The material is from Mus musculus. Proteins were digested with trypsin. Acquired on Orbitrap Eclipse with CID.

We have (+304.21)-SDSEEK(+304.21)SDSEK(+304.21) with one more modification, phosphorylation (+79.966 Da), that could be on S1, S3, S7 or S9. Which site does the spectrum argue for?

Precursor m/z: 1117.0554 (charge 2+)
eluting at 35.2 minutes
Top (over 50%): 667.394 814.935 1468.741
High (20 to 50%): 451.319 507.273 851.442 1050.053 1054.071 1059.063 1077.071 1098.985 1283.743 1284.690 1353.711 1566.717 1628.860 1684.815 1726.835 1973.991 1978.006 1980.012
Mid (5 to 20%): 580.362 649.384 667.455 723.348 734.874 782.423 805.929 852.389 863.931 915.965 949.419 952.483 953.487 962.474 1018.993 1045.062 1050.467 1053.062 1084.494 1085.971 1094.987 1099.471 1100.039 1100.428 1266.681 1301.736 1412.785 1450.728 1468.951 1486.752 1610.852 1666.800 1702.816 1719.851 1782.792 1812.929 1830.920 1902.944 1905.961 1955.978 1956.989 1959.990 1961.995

Assigned site S7: (+304.21)-SDSEEK(+304.21)S(+79.97)DSEK(+304.21). The modification must be on S7, not on S9, to fit y(3)+ at 667.394, y(4)+ at 782.423 and b(8)+ at 1566.717. Ion evidence (b(4)+ at 723.348, b(5)+ at 852.389 and b(6)+ at 1284.690) fits S7, not S3. With the modification on S7 there is a fit to b(2)+ at 507.273, b(6)+ at 1284.690 and y(9)+ at 1726.835; with it on S1 there is not.

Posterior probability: 99%
Peak identities:
mz,ion
451.319,y(1)+
507.273,b(2)+
580.362,y(2)+
649.384,y(3)-H2O+
667.394,y(3)+
723.348,b(4)+
734.874,b(8)-H3PO4++
782.423,y(4)+
814.935,y(9)-H3PO4++
851.442,y(5)-H3PO4+
852.389,b(5)+
949.419,y(5)+
1266.681,b(6)-H2O+
1283.743,y(6)-H3PO4+
1284.690,b(6)+
1353.711,b(7)-H3PO4+
1412.785,y(7)-H3PO4+
1468.741,b(8)-H3PO4+
1566.717,b(8)+
1628.860,y(9)-H3PO4+
1684.815,b(10)-H3PO4+
1726.835,y(9)+
1782.792,b(10)+